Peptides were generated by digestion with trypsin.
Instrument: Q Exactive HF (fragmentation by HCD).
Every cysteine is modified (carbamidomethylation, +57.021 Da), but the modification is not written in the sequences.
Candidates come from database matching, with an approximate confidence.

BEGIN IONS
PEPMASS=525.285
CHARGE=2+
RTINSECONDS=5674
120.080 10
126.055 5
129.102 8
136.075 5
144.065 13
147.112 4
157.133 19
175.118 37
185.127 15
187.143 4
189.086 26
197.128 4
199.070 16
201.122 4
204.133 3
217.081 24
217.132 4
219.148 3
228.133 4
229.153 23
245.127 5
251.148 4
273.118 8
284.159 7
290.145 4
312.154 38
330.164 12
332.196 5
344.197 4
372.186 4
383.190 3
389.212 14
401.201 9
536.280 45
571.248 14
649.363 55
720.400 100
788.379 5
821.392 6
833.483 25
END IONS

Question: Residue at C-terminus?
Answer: It is arginine (R).

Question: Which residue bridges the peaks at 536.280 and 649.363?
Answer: The residue matching the gap of 113.083 is leucine or isoleucine (L/I), residue mass 113.084.

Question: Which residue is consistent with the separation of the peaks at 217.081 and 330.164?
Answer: It works out to 113.083, which fits leucine or isoleucine (L/I) (residue mass 113.084).

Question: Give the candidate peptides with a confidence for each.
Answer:
#1 DTIALFVDR, probability 99%

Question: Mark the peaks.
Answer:
imm(F) 120.080
internal IA-CO 157.133
y_1 175.118
internal IA 185.127
a_2 189.086
b_2-H2O 199.070
b_2 217.081
y_2-NH3 273.118
y_2 290.145
b_3-H2O 312.154
b_3 330.164
internal ALF 332.196
y_3-NH3 372.186
b_4-H2O 383.190
y_3 389.212
b_4 401.201
y_4 536.280
y_5 649.363
y_6 720.400
y_7 833.483

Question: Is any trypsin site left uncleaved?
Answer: Zero missed sites.

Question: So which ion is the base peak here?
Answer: The peak at m/z 720.400 belongs to y_6, i.e. the last 6 residues (ALFVDR), charge 1+.